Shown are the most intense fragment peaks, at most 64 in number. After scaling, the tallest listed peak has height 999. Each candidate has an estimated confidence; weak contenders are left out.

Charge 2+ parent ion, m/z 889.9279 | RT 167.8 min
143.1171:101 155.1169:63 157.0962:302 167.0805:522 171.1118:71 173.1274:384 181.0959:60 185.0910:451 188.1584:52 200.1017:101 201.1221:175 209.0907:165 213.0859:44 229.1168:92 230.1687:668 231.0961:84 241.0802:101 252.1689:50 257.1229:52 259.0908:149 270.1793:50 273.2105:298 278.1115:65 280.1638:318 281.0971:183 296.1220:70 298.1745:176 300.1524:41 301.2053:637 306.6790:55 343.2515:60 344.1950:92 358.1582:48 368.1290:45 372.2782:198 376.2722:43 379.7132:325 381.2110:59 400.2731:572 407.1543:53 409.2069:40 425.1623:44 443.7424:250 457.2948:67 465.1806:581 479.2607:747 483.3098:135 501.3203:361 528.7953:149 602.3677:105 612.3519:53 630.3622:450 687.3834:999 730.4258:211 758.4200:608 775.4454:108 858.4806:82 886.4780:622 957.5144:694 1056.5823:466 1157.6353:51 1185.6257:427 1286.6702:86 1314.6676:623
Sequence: (tmt)-AVTEGAQAVEEPSIC(mmts) - 0.99
Modified residues: a TMT 6/10/11-plex tag on the N-terminus and methylthio (MMTS) blocking on C15; Elemental formula: C71[13C]4H124N17[15N]O27S2; Monoisotopic mass: 1777.8429 Da; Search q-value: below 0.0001; Neutral mass: 1777.841 Da; Order not fixed by the main ion series: I14-C15
Labelled peaks: 687.3834 b5 | 957.5144 b8 | 230.1687 intact tag | 301.2053 b1 | 1314.6676 b11 | 886.4780 b7 | 758.4200 b6 | 465.1806 y4 | 400.2731 b2 | 167.0805 int PS-H2O | 1056.5823 b9 | 185.0910 int PS | 630.3622 b4 | 1185.6257 b10 | 173.1274 int VT-CO | 501.3203 b3 | 280.1638 int PSI-H2O | 157.0962 int PS-CO | 273.2105 a1 | 730.4258 a6 | 372.2782 a2 | 281.0971 y2 | 298.1745 int PSI | 201.1221 int VT | 259.0908 int EE | 483.3098 b3-H2O | 602.3677 a4 | 143.1171 int AV-CO | 200.1017 int AQ | 241.0802 int EE-H2O | 229.1168 int VE | 1286.6702 a11 | 231.0961 int TE | 858.4806 a7 | 171.1118 int AV | 612.3519 b4-H2O | 257.1229 int GAQ | 1157.6353 a10 | 358.1582 int VEE | 368.1290 y3 | 213.0859 int TE-H2O | 300.1524 int AVE

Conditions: The study covers Mus musculus and Rattus norvegicus. The protease used was trypsin. These spectra were measured on Q Exactive HF.